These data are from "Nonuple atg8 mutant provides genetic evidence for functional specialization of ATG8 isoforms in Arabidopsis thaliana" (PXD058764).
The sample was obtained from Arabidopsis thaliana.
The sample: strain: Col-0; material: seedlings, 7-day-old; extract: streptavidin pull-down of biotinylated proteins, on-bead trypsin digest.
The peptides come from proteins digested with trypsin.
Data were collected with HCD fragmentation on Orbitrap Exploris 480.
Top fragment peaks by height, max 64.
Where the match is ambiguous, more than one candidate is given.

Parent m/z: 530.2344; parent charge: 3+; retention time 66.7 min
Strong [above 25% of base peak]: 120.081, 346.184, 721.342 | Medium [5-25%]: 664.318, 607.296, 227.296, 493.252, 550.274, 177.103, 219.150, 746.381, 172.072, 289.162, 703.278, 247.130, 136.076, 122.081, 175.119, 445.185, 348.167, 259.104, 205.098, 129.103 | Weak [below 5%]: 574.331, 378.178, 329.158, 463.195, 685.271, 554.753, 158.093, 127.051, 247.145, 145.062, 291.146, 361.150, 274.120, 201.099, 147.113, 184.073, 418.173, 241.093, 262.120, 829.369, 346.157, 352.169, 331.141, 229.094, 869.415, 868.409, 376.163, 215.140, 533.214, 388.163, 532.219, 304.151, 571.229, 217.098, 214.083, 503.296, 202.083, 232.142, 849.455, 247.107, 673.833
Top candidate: GGGSGFSGGGFGGGGFGGGR
Match probability: 0.99
Mods: none | Calculated monoisotopic mass: 1587.6815 Da | From protein: Keratin, type II cytoskeletal 2 epidermal (KRT2, P35908) | Protein positions: 103-122 | Organism: Homo sapiens | Termini: one end was not made by the enzyme | Stretches of unproven order: G5-F6, S7-G10
Interpreted peaks:
mz,ion
120.081,imm(F)
127.051,internal-GS-H2O
145.062,internal-GS
158.093,y1-NH3
172.072,b3
175.119,y1
177.103,internal-GF-CO
184.073,internal-GGS-H2O
202.083,internal-GGS
205.098,internal-GF
229.094,internal-GGGG
232.142,y2
241.093,b4-H2O
247.130,y5^2+
259.104,b4
262.120,internal-GGF
289.162,y3
304.151,y7^2+
329.158,y4-NH3
346.184,y4
445.185,b6-H2O
463.195,b6
493.252,y5
532.219,b7-H2O
550.274,y6
554.753,y14-H2O^2+
607.296,y7
664.318,y8
703.278,b10-H2O
721.342,y9
868.409,y10
869.415,y10 isotope